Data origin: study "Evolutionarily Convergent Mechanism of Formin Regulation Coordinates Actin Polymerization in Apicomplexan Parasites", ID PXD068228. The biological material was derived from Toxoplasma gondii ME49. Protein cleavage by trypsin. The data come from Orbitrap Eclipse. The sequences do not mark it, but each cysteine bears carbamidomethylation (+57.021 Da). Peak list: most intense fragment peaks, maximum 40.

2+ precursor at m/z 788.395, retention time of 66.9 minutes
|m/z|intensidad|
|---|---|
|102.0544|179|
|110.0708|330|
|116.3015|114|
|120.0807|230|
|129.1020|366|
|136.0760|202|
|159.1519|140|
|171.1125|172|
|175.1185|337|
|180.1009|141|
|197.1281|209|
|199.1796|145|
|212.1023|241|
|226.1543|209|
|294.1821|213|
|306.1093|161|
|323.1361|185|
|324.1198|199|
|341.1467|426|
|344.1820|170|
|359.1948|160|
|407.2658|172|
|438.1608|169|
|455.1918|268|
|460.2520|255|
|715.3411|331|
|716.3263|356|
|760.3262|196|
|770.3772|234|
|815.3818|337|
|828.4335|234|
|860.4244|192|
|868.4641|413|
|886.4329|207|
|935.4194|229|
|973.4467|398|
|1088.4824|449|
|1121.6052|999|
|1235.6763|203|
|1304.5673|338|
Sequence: NPENPGVTCSIIFK
Estimated probability: 0.90
Modified residues: only the fixed ones | Monoisotopic mass: 1574.7763 Da | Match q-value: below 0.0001 | Species: Toxoplasma gondii | Residues the ladder does not order: N1-P2, P5-V7, T8-I11, F13-K14
Assignments: 294.1821 = y2, 407.2658 = y3, 868.4641 = y7, 1121.6052 = y10, 212.1023 = b2, 341.1467 = b3, 455.1918 = b4, 129.1020 = y1-H2O, 323.1361 = b3-H2O, 324.1198 = b3-NH3, 438.1608 = b4-NH3, 102.0544 = imm(E), 120.0807 = imm(F)